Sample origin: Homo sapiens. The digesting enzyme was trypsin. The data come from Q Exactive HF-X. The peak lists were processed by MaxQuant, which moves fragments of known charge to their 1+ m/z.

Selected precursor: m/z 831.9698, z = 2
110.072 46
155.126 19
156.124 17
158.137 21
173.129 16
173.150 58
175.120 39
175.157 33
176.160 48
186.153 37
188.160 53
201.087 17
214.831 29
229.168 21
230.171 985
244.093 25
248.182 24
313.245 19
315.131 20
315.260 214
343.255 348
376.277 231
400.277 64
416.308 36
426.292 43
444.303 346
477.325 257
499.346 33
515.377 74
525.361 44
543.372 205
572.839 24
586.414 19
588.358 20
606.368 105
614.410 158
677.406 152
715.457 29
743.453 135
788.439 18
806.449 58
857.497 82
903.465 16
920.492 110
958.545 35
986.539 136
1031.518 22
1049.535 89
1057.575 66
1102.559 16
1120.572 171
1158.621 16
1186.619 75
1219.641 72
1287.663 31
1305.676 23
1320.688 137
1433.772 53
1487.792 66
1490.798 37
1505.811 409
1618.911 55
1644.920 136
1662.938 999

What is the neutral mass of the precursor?
1661.925 Da, i.e. (m/z − 1.00728) × 2.

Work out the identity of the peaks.
- 201.087: internal-AE
- 230.171: tag ion
- 244.093: internal-EN
- 315.131: internal-AEN
- 315.260: a1
- 343.255: b1
- 376.277: y1
- 416.308: a2
- 426.292: b2-H2O
- 444.303: b2
- 477.325: y2
- 515.377: a3
- 525.361: b3-H2O
- 543.372: b3
- 586.414: a4
- 588.358: y3-H2O
- 606.368: y3
- 614.410: b4
- 677.406: y4
- 715.457: a5
- 743.453: b5
- 788.439: y5-H2O
- 806.449: y5
- 857.497: b6
- 903.465: y6-NH3
- 920.492: y6
- 958.545: a7
- 986.539: b7
- 1031.518: y7-H2O
- 1049.535: y7
- 1057.575: b8
- 1102.559: y8-H2O
- 1120.572: y8
- 1158.621: a9
- 1186.619: b9
- 1219.641: y9
- 1287.663: b10
- 1320.688: y10
- 1662.938: precursor

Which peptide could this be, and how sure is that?
[TMT6plex]-LTVAENEAETK[TMT6plex], probability 99%

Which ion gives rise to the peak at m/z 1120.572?
At m/z 1120.572 the ion is y8, which denotes the last 8 residues (AENEAETK), charge 1+.

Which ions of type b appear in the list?
b1, b2, b3, b4, b5, b6, b7, b8, b9 and b10.

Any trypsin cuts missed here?
There are none.